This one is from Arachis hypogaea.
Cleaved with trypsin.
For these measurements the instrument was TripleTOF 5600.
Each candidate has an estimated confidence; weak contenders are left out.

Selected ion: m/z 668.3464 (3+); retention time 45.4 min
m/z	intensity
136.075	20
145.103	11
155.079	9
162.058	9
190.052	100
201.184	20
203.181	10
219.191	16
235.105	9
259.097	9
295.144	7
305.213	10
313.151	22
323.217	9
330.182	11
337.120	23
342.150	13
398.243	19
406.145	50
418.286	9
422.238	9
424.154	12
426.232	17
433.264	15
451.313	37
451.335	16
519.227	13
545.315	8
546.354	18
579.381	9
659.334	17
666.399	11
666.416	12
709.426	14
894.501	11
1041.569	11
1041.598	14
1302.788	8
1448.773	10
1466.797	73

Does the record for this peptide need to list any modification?
Yes, this peptide carries acetylation on the N-terminus, oxidation on M1 and an iTRAQ 8-plex tag on K15.

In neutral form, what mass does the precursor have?
2002.017 Da, i.e. (m/z − 1.00728) × 3.

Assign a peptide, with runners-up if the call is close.
[+42.0106]-M[+15.9949]FSIPGTGIFNNSQK[+304.2054]
Reliability: confident, 99%
Other contenders: -

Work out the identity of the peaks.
{"162.058": "a1", "190.052": "b1", "305.213": "whole tag", "313.151": "internal PGTG", "337.120": "b2", "406.145": "b3-H2O", "424.154": "b3", "451.313": "y1", "519.227": "b4-H2O", "579.381": "y2", "666.416": "y3", "894.501": "y5", "1041.569": "y6", "1448.773": "y11-H2O", "1466.797": "y11"}

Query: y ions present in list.
y1, y2, y3, y5, y6 and y11.